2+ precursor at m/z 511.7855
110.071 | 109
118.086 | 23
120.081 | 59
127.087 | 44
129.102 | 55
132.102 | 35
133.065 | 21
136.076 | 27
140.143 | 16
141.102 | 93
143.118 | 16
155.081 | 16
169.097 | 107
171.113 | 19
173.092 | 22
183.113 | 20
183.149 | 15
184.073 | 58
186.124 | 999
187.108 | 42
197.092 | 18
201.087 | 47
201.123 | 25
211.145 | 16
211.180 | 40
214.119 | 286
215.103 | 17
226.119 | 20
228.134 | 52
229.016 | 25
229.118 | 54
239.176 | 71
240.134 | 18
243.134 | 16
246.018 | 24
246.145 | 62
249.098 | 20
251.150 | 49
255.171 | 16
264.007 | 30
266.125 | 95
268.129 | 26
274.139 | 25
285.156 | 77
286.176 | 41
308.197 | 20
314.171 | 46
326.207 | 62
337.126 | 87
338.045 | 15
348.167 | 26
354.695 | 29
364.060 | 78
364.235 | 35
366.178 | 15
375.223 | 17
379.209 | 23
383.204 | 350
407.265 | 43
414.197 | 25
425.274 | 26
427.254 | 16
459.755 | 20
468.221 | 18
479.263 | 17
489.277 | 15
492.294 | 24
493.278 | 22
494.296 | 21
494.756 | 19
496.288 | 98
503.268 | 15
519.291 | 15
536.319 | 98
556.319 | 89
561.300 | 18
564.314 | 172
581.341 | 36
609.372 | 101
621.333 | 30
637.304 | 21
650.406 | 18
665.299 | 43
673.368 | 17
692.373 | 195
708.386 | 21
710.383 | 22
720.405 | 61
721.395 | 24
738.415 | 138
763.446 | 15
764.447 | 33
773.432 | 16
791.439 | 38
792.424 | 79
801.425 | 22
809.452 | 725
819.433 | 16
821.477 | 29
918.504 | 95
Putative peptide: NVAELLHQV
Certainty: 99%
Alternatives: none in contention
Theoretical neutral mass: 1021.5556 Da | Explained intensity: 61% | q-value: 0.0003 | From protein: Tyrosine-protein kinase ZAP-70 (ZAP70, P43403) | Taxon: Homo sapiens | Stretches of unproven order: N1-V2
Peak annotations:
110.07  imm(H)
118.09  y1
143.12  int. VA-CO
171.11  int. VA
173.09  int. AE-CO
186.12  a2
197.09  b2-NH3
201.09  int. AE
214.12  b2
228.13  y2-H2O
229.12  y2-NH3
240.13  y4-NH3(2+)
243.13  int. EL
246.15  y2
251.15  int. LH
266.13  int. HQ
268.13  b3-NH3
285.16  b3
314.17  int. AEL
364.24  int. LLH
366.18  y3-NH3
379.21  int. LHQ
383.20  y3
414.20  b4
427.25  int. AELL
479.26  y4-NH3
492.29  int. LLHQ
493.28  int. ELLH
496.29  y4
503.27  precursor-NH3(2+)
609.37  y5
720.41  y6-H2O
721.40  y6-NH3
738.42  y6
791.44  y7-H2O
792.42  y7-NH3
809.45  y7

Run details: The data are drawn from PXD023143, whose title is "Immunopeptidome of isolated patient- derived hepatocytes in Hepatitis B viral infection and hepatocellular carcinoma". Sample: Homo sapiens. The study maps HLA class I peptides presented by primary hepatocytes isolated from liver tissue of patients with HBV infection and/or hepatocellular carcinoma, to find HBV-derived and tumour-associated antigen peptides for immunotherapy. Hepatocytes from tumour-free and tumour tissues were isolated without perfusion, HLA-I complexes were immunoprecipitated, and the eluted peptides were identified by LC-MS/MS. Sample details: extract: HLA-I bound peptides (immunoprecipitation). No digest: the peptides were measured without adding a protease. The instrument in this experiment was Orbitrap Fusion Lumos; ions were fragmented by HCD.